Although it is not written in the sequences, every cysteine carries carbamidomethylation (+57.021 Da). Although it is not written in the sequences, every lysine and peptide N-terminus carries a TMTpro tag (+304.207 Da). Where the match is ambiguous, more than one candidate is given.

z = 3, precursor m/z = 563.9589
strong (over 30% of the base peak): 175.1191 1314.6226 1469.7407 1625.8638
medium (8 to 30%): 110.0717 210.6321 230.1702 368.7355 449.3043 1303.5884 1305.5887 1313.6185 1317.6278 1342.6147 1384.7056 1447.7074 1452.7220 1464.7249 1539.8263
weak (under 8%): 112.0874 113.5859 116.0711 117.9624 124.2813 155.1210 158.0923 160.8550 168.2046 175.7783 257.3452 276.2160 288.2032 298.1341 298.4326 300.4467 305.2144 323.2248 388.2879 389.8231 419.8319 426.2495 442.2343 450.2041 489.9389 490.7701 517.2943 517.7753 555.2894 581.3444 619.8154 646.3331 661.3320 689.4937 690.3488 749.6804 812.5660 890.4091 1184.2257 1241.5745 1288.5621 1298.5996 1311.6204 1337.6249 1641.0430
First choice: M(+15.99)EEEDKER [highly likely, 90%]
Modifications: oxidation on M1
Share of listed intensity explained: 16%
Bond coverage: 6 of 7
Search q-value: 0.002
Taxon: Homo sapiens
Peak labels:
| m/z | ion |
|---|---|
| 112.0874 | immonium R-NH3 |
| 158.0923 | y1-NH3 |
| 175.1191 | y1 |
| 305.2144 | whole tag |
| 368.7355 | y3 2+ |
| 426.2495 | y4 2+ |
| 490.7701 | y5 2+ |
| 517.2943 | b2-CH4SO |
| 555.2894 | y6 2+ |
| 619.8154 | y7 2+ |
| 646.3331 | b3-CH4SO |
| 890.4091 | b5-CH4SO |

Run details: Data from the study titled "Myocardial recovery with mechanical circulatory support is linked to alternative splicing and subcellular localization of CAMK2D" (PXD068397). The origin of the sample is Homo sapiens. The enzyme used for digestion was trypsin. Instrument for these spectra: Q Exactive HF-X. Charge deconvolution was applied to those fragments whose charge was readable.